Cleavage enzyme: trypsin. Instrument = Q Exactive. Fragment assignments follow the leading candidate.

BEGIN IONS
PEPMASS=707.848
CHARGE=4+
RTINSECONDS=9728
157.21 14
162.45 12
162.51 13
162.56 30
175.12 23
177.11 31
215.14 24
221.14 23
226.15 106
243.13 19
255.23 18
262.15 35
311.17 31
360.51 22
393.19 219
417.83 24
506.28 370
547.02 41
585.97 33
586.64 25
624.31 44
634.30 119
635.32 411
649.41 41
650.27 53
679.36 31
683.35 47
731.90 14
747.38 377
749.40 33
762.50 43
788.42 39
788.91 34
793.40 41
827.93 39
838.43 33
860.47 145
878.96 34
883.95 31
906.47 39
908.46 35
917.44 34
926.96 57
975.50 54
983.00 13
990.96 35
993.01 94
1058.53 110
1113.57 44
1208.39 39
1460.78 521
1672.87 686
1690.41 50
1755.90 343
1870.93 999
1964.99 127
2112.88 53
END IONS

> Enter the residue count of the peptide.
24 residues in total.

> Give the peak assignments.
y1 +R	175.12
y2 +S	262.15
y3 +M	393.19
y4 +L	506.28
y5 +E	635.32
y8 +GTL	906.47
y13	1460.78
y14²⁺ +D	788.42
y15 +P	1672.87
b2 +KP	226.15
b5 +S(ph)LQ	634.30
b6 +L	747.38
b7 +L	860.47
b8 +D	975.50
y15-H2O²⁺	827.93
y16-H3PO4	1755.90
y17-H3PO4	1870.93
b6-H3PO4	649.41
b7-H3PO4	762.50
b9-H3PO4	1058.53
p-H3PO4⁴⁺	683.35
int. TL	215.14
int. LE	243.13

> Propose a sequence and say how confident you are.
KPS(ph)LQLLDT(ph)PDGLRDLGTLELMSR
Conf.: almost certain

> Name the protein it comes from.
Synaptotagmin-12-like (LOC113043202, A0A6P6JEJ3, Carassius auratus), residues 95 to 118.

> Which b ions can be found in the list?
b2, b5, b6, b7 and b8.

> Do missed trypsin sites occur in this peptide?
1, located after R14.

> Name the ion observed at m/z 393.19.
For m/z 393.19, the assignment is y3: the last 3 residues (MSR), charge 1+.